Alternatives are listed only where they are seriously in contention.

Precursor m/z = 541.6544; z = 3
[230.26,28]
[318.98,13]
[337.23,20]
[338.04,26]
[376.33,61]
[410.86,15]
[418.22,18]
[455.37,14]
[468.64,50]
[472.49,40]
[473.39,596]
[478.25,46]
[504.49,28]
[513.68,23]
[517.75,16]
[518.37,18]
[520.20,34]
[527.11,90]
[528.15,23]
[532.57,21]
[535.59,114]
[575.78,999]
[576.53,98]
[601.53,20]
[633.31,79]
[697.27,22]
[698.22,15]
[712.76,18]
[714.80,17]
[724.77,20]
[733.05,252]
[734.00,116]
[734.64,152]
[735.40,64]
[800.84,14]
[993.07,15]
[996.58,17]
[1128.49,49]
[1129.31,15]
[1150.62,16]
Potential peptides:
* (tmt)-GSQVLVTVDPK(tmt) with a sodium ion in place of a proton (+21.982 Da) (unlocalised), 0.30
Marked peaks: 376.33: y1, 473.39: y2, 1150.62: b9, 575.78: b9^2, 535.59: p-18^3

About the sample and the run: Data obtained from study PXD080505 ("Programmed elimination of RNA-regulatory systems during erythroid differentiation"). Species in the dataset: Homo sapiens and Mus musculus. Conditions of this sample: material: sorted blood reticulocytes; method: TMT multiplexed, SPS-MS3 with FAIMS; fraction: BPRP fraction 07. Digestion protease: trypsin. The spectra were recorded with CID fragmentation. Fragment masses are of low resolution, good to about 0.5 m/z.